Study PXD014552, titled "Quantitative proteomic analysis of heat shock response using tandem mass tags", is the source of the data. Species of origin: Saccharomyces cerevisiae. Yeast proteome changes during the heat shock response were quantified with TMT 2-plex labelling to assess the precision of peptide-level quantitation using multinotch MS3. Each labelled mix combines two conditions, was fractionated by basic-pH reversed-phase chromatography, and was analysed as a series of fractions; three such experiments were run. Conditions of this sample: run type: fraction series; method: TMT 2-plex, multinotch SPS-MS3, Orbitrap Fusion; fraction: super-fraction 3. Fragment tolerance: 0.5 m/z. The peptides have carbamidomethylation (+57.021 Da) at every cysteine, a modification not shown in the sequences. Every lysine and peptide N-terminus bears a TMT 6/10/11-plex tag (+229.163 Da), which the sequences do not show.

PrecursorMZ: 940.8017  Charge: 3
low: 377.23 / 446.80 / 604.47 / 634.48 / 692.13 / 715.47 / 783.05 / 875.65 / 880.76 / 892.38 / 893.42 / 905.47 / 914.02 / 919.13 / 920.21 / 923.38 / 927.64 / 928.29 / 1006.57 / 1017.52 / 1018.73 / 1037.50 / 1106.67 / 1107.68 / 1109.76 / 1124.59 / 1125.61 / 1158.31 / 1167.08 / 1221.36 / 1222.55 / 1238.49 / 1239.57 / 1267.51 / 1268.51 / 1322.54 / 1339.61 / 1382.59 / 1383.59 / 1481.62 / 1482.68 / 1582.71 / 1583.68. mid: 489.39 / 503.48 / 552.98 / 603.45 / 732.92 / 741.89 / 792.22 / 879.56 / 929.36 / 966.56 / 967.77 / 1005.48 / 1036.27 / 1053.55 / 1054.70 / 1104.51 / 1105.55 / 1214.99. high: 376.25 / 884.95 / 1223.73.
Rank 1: GADCCVLVYDVTNASSFENIK
Assignment confidence: 0.99
Mods: only the fixed ones | Calculated monoisotopic mass: 2819.3876 Da | Precursor error: -1.5 ppm | Source protein: Ypt/Rab-type GTPase YPT7 (YPT7, P32939) | Protein positions: 81-101 | Species: Saccharomyces cerevisiae | Measured neutral mass: 2819.383 Da
Explained peaks: y1 = 376.25 | y7 = 1053.55 | b8²⁺ = 552.98 | b8 = 1104.51 | y6 = 966.56 | y3 = 603.45 | y7 iso1 = 1054.70 | b17-H2O²⁺ = 1036.27 | y5 = 879.56 | b8 iso1 = 1105.55 | b7 = 1005.48 | y2 = 489.39 | b6 = 892.38 | y5 iso1 = 880.76 | y8 = 1124.59 | b11 = 1481.62 | b15-H2O²⁺ = 919.13 | b7 iso1 = 1006.57 | y1 iso1 = 377.23 | b12-H2O²⁺ = 783.05 | b11 iso1 = 1482.68 | b18²⁺ = 1109.76 | b6 iso1 = 893.42 | b10 = 1382.59 | y3 iso1 = 604.47 | y8 iso1 = 1125.61 | b10 iso1 = 1383.59 | b12 = 1582.71 | b12 iso1 = 1583.68